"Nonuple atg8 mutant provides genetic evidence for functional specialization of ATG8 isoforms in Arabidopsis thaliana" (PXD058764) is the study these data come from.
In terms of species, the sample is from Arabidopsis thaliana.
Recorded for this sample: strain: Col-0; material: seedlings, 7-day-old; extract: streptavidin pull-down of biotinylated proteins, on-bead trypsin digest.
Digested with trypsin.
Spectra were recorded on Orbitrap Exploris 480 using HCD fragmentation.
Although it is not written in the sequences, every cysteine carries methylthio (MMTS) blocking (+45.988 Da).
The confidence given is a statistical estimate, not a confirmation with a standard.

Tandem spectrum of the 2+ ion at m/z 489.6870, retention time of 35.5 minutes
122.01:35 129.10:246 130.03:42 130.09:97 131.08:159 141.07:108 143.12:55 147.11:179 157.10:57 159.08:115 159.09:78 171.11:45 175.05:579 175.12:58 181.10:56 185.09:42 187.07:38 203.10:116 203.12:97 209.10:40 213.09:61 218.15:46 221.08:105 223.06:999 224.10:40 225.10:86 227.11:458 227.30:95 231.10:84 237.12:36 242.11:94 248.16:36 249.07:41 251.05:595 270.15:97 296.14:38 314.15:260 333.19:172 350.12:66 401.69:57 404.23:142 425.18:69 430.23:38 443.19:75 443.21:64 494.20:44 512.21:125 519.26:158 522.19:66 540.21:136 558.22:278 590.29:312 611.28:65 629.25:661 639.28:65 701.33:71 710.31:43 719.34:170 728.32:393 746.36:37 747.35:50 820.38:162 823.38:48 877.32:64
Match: TCVADESHA
Estimated confidence: confident, 99%
PTMs: only the fixed ones | Share of listed intensity explained: 52% | Cleavages seen: 7 of 8 | Source protein: Albumin (ALB, P02769) | Protein positions: 76-84 | Specificity: one end was not made by the enzyme | Stretches of unproven order: H8-A9
Annotated peaks: 227.11 (y2); 314.15 (y3); 443.19 (y4); 558.22 (y5); 629.25 (y6); 728.32 (y7); 877.32 (y8); 251.05 (b2); 350.12 (b3); 209.10 (y2-H2O); 296.14 (y3-H2O); 425.18 (y4-H2O); 540.21 (y5-H2O); 710.31 (y7-H2O); 223.06 (a2); 143.12 (int. VA-CO); 159.08 (int. AD-CO); 171.11 (int. VA); 187.07 (int. AD); 221.08 (int. CV-CO); 225.10 (int. SH); 249.07 (int. CV)